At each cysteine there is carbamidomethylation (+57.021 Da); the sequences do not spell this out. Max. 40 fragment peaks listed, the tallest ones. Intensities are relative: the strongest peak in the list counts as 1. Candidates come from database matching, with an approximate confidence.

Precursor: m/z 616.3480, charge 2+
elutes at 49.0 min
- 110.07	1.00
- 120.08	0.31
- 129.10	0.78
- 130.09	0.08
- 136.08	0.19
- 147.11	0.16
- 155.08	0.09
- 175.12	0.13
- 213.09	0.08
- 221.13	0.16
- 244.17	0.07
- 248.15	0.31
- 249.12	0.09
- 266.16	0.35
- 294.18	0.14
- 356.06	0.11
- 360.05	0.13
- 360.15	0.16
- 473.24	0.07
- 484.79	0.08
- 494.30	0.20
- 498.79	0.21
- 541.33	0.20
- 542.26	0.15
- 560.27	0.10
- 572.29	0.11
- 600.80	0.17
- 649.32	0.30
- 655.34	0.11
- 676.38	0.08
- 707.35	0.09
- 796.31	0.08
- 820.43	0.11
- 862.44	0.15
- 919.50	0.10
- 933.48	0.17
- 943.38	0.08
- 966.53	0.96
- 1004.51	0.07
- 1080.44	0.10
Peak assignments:
| m/z | ion |
|---|---|
| 110.07 | imm. H |
| 120.08 | imm. F |
| 129.10 | y1-H2O |
| 130.09 | y1-NH3 |
| 147.11 | y1 |
| 213.09 | internal-PD |
| 248.15 | b2-H2O |
| 266.16 | b2 |
| 294.18 | y2 |
| 360.15 | internal-PDF |
| 473.24 | internal-PDFI |
| 494.30 | y4 |
| 560.27 | internal-PDFIS |
| 966.53 | y8 |
Best match: HKPDFISLFK, fairly high, 90%
Calculated mass: 1230.6761 Da
Share of listed intensity explained: 59%
Cleavages seen: 4 of 9
Protein: Nuclear pore complex protein Nup205 (NUP205, Q92621)
Location: 46-55
Protein's organism: Homo sapiens
Order not fixed by the main ion series: H1-K2, P3-I6, S7-L8

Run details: The sample was taken from Homo sapiens. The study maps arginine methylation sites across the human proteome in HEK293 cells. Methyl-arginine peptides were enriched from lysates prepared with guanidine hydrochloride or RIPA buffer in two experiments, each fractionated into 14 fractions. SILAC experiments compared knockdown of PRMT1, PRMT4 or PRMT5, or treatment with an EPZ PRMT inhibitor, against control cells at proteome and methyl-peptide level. The protein sample was treated with trypsin for digestion. The technique used to fragment the peptides was HCD.